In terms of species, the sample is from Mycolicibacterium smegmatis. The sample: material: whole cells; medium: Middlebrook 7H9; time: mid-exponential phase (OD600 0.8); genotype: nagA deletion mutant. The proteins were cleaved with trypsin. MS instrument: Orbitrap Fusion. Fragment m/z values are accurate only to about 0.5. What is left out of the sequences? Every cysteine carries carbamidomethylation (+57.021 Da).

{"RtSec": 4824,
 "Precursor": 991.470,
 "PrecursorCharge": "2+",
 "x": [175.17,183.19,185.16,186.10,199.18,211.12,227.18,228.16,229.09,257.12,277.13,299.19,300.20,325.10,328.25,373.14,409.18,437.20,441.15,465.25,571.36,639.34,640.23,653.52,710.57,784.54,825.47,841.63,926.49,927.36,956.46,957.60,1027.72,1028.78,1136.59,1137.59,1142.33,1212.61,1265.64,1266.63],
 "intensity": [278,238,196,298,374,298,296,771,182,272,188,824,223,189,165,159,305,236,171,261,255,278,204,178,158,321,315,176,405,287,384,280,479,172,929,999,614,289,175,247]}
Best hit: LNAAAEM[Oxidation]EPITWTEFSR
P(correct): 0.99
Next best: nothing close
Mods: oxidation on M7 | Chemical formula: C87H132N22O29S | Theoretical neutral mass: 1980.9251 Da | Explained intensity: 39% | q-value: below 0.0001 | Protein match: Glycine dehydrogenase (decarboxylating) (gcvP, A0QYF7) | Protein positions: 505-521 | Taxon: Mycolicibacterium smegmatis | Neutral mass: 1980.925 Da | Residues the ladder does not order: L1-N2, E6-M7, P9-I10, T13-E14, F15-S16
Ions assigned: y1 175.17, b2-NH3 211.12, b2 228.16, b3 299.19, y3 409.18, b5 441.15, y5 639.34, y6 825.47, y7 926.49, y7 13C 927.36, y9 1136.59, y10 1265.64